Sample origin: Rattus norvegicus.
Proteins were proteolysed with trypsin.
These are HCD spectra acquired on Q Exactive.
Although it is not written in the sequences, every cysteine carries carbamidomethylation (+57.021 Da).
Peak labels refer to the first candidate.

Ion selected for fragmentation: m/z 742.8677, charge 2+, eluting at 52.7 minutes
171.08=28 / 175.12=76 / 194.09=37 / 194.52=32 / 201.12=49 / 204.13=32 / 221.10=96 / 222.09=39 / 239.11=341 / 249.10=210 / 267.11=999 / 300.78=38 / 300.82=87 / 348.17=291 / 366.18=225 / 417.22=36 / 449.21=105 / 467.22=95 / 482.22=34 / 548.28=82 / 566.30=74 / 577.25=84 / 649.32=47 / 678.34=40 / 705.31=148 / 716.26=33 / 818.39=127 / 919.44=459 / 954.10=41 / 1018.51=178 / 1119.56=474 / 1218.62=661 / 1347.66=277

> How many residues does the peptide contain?
Peptide length = 13 residues.

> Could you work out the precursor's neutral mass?
1483.721 Da. Working: subtract the proton mass 1.00728 from the m/z, then multiply by 2.

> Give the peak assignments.
mz,ion
175.12,y1
201.12,internal VT
239.11,a2
249.10,b2-18
267.11,b2
348.17,b3-18
366.18,b3
417.22,y4
449.21,b4-18
467.22,b4
548.28,b5-18
566.30,b5
577.25,y5
649.32,b6-18
705.31,y6
818.39,y7
919.44,y8
1018.51,y9
1119.56,y10
1218.62,y11
1347.66,y12

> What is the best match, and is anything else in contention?
HEVTVTLQCAGNR (99%)

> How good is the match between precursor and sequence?
Using the theoretical m/z of 742.8674, one obtains an error of +0.5 ppm.